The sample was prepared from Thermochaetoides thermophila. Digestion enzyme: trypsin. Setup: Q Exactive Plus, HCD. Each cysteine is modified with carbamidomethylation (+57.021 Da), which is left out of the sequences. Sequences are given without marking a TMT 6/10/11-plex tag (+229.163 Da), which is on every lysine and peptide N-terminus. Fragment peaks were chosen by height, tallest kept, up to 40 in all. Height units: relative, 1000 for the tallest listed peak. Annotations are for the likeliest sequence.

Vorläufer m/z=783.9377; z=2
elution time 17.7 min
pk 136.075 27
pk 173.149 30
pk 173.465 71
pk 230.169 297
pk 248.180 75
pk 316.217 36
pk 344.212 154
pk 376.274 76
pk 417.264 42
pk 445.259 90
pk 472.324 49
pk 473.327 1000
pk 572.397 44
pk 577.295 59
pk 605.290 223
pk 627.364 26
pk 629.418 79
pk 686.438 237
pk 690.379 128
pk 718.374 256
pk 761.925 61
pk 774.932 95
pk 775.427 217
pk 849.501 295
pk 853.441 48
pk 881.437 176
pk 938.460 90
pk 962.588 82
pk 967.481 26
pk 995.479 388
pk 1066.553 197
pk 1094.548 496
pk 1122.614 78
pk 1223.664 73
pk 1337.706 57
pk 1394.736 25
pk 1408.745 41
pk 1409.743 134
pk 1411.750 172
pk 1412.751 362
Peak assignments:
473.327 → y2
1094.548 → b8
995.479 → b7
230.169 → intact tag
849.501 → y6
718.374 → b4
686.438 → y5
605.290 → b3
775.427 → prec-NH3^2+
1066.553 → a8
881.437 → b5
344.212 → b1
690.379 → a4
774.932 → prec-H2O^2+
938.460 → b6
445.259 → b2
962.588 → y7
629.418 → y4
1122.614 → y8
376.274 → y1
1223.664 → y9
577.295 → a3
853.441 → a5
572.397 → y3
417.264 → a2
316.217 → a1
136.075 → imm(Y)
967.481 → a7
Candidate: NTCIYGGVPK
Reliability: 0.99
PTMs: only the fixed ones
Theoretical neutral mass: 1565.8641 Da
Bond coverage: 9 of 9
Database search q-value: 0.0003
Source protein: ATP-dependent RNA helicase DBP2 (DBP2, G0SFM2)
Organism: Chaetomium thermophilum
Precursor neutral mass: 1565.861 Da